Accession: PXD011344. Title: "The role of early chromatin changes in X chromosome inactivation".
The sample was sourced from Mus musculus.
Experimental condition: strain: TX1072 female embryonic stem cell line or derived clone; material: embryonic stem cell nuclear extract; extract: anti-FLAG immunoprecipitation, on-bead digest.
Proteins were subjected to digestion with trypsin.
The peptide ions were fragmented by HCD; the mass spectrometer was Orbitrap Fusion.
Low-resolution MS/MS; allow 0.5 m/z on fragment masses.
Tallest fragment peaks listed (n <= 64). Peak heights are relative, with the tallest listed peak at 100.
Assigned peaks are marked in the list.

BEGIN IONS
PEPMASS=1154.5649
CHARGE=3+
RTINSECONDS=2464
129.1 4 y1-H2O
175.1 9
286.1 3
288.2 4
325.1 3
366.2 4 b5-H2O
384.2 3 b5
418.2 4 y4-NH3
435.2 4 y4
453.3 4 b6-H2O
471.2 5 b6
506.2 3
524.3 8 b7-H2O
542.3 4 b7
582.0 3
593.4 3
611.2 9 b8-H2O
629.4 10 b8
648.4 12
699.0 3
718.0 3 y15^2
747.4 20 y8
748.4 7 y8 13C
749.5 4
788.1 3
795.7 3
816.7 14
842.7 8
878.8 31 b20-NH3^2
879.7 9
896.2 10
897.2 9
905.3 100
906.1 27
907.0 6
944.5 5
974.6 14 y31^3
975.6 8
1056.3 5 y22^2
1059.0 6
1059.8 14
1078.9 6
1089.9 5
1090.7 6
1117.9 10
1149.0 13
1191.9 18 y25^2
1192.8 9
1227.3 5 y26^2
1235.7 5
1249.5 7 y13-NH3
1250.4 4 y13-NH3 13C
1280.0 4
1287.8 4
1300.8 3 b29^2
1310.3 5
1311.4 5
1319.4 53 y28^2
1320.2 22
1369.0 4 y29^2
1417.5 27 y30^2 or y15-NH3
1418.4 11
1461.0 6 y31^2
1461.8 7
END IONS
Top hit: ASAGPSASPVPSAPSSPRPAAALPASESTDPASGSSNK [0.90]
Mods: none
Elemental formula: C144H233N43O56
Intensity explained: 41%
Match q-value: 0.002
From protein: Terminal nucleotidyltransferase 4B (Tent4b, Q68ED3)
Taxon: Mus musculus
Measured neutral mass: 3460.673 Da
Residues whose order the peaks leave open: A1-P5, P11-S12, P14-S16, P17-L23, P24-T29, P31-G34, S35-K38